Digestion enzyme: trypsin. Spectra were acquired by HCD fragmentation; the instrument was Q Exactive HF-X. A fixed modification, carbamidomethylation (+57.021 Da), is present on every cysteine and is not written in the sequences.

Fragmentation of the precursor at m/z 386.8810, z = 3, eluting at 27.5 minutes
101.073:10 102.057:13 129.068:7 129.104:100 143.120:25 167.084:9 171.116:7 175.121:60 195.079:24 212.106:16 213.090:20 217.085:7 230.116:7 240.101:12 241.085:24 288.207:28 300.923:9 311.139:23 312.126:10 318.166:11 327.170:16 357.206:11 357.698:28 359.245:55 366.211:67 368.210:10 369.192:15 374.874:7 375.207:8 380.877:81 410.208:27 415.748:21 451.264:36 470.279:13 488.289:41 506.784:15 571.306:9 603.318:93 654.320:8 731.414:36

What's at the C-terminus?
Arginine, R.

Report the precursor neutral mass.
(m/z − 1.00728) × 3 = 1157.621 Da.

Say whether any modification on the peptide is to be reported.
Nope.

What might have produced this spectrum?
QEAVKDEAIR
Estimated probability: 99%
Runners-up: n/a

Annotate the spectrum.
603.318: y5
380.877: precursor-H2O+++
366.211: y6++
175.121: y1
359.245: y3
488.289: y4
451.264: y8++
731.414: y6
357.698: y6-NH3++
288.207: y2
410.208: b4-H2O
143.120: int AV-CO
241.085: b2-NH3
311.139: b3-H2O
415.748: y7++
327.170: b6-H2O++
506.784: y9-H2O++
470.279: y4-H2O
102.057: imm E
240.101: b2-H2O
357.206: y6-H2O++
312.126: b3-NH3
101.073: a1
654.320: b6-NH3
171.116: int AV
230.116: a2

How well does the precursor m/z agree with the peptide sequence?
Theoretical m/z = 386.8753, thus error = +14.8 ppm.